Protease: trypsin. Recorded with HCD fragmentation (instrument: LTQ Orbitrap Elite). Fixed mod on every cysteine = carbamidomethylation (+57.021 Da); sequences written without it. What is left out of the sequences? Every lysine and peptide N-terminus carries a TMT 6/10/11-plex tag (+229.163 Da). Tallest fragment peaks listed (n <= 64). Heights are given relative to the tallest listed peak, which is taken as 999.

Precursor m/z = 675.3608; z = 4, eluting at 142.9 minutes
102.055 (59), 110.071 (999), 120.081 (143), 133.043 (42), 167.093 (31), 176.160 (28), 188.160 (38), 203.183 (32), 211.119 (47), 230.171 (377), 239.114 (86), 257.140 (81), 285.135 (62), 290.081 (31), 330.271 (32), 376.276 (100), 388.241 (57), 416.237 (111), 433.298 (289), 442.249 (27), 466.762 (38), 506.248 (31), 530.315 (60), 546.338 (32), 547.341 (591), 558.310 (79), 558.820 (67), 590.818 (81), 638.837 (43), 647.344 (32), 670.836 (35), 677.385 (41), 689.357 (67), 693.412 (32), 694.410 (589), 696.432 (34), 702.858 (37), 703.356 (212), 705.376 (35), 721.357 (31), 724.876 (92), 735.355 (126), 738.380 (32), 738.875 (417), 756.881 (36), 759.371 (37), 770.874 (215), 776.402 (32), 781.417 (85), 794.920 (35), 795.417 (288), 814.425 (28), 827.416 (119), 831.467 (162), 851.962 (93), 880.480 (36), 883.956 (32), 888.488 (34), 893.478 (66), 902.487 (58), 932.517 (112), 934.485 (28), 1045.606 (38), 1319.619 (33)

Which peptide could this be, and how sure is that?
M[Oxidation]ESTEKCEAIITHFNGK (confidence 99%)

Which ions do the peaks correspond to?
imm E (102.06); imm H (110.07); imm F (120.08); imm C(cam) (133.04); TH-CO internal (211.12); intact tag (230.17); TH internal (239.11); HF-CO internal (257.14); HF internal (285.14); CE internal (290.08); y1 (376.28); y5++ (416.24); y2 (433.30); b2-CH4SO (442.25); y6++ (466.76); b2 (506.25); y3-NH3 (530.32); y3 (547.34); b6++ (590.82); EKC internal (647.34); b7++ (670.84); y4-NH3 (677.39); y4 (694.41); b8++ (735.36); b5-CH4SO (759.37); b9++ (770.87); b10++ (827.42); y5 (831.47); b11++ (883.96); y6 (932.52); b12++ (934.49); y7 (1045.61)